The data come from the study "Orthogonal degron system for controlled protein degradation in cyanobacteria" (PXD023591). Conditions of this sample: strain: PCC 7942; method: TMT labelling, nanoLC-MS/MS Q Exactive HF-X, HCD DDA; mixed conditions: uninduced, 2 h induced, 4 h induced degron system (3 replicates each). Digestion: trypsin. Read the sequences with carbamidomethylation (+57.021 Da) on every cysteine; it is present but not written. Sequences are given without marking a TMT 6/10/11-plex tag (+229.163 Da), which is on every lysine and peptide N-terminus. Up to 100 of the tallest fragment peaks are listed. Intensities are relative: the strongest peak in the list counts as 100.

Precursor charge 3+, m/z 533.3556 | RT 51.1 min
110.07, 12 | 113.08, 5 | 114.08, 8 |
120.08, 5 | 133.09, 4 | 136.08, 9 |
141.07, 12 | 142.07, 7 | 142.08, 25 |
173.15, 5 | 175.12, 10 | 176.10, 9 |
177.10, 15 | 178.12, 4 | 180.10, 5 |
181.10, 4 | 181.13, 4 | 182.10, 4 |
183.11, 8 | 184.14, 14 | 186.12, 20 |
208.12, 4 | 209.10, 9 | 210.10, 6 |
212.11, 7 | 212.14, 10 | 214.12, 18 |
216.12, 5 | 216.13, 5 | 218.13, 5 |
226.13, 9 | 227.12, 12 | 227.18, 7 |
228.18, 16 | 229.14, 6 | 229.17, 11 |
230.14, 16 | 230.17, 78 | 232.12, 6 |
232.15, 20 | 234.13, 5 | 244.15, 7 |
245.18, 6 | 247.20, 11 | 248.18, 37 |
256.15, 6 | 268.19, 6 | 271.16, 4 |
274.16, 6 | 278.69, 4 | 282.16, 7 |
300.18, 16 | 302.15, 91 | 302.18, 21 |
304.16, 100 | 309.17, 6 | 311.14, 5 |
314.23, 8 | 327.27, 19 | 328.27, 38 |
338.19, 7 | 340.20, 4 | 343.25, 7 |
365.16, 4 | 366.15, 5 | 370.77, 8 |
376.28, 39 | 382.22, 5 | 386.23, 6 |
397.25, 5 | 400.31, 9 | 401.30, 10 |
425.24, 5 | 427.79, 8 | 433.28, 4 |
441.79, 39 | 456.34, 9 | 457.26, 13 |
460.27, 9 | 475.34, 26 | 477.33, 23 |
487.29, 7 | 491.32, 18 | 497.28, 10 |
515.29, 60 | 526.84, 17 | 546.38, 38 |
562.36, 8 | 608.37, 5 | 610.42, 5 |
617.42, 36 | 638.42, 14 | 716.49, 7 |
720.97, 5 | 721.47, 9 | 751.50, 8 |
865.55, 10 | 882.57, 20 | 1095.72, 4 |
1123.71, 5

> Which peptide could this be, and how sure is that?
LRGVLNVAAVK
Estimated confidence: firm

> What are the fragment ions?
{"whole tag": 230.17, "b3 2+": 278.69, "b1": 343.25, "y1": 376.28, "b6-NH3 2+": 433.28, "b6 2+": 441.79, "y2": 475.34, "b7 2+": 491.32, "b8 2+": 526.84, "y3": 546.38, "b9 2+": 562.36, "y4": 617.42, "b4-NH3": 638.42, "y5": 716.49, "b5-NH3": 751.50, "b6-NH3": 865.55, "b6": 882.57, "a9": 1095.72, "b9": 1123.71}

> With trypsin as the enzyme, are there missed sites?
Yes; the enzyme missed 1, after R2.

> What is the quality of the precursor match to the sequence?
Calculated m/z 533.3554 implies an error of +0.3 ppm.